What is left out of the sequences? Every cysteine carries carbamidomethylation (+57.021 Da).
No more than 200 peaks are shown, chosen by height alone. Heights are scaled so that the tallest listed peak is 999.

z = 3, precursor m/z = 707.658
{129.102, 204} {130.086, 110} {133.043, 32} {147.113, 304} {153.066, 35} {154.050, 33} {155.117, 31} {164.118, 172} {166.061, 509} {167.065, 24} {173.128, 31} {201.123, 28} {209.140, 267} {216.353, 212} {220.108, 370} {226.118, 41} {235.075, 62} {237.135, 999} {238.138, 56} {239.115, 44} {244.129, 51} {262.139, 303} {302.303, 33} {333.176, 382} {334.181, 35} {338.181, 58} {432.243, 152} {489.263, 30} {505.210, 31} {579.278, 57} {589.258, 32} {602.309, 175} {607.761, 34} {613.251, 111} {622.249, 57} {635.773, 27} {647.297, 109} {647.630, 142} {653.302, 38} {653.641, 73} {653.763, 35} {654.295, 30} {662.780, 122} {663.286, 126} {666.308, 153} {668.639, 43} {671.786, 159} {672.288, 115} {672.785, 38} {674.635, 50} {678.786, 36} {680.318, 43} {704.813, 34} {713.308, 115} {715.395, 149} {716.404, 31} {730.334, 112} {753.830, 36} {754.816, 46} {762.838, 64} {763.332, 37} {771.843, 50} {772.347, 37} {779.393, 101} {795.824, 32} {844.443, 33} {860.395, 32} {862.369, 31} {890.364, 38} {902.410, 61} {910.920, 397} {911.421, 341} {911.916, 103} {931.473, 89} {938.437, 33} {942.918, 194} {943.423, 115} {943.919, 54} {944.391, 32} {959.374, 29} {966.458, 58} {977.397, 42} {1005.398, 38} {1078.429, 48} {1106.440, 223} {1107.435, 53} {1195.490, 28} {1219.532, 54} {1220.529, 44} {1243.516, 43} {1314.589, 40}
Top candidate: VHTVRDEECSELSM[Oxidation]VADK
Chance of being right: 99%
Modifications: oxidation on M14
Elemental formula: C85H141N25O34S2
Bond coverage: 11 of 17
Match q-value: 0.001
Observed mass: 2119.952 Da
Fragment ions:
129.102 → y1-H2O
130.086 → y1-NH3
133.043 → C(cam) immonium
147.113 → y1
173.128 → int TV-CO
201.123 → int TV
209.140 → a2
235.075 → int SM[Oxidation]
237.135 → b2
238.138 → b2 isotope
239.115 → int HT
244.129 → y2-H2O
262.139 → y2
333.176 → y3
334.181 → y3 isotope
338.181 → b3
432.243 → y4
579.278 → y5
602.309 → y6-CH4SO
662.780 → b11-H2O++
663.286 → b11-H2O++ isotope
666.308 → y6
671.786 → b11++
672.288 → b11++ isotope
672.785 → b11++ 2nd isotope
674.635 → y17+++
715.395 → y7-CH4SO
716.404 → y7-CH4SO isotope
762.838 → b13-H2O++
771.843 → b13++
772.347 → b13++ isotope
779.393 → y7
844.443 → y8-CH4SO
910.920 → y16-CH4SO++
911.421 → y16-CH4SO++ isotope
911.916 → y16-CH4SO++ 2nd isotope
931.473 → y9-CH4SO
942.918 → y16++
943.423 → y16++ isotope
943.919 → y16++ 2nd isotope
966.458 → b8

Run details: The biological source of the sample is Mus musculus. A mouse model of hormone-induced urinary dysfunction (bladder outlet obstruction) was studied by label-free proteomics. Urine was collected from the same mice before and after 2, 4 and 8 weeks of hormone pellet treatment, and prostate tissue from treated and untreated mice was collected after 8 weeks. Sample details: material: urine; treatment: untreated (before hormone pellet); time: 0 weeks. The peptides result from digestion with trypsin. Setup: Q Exactive, HCD.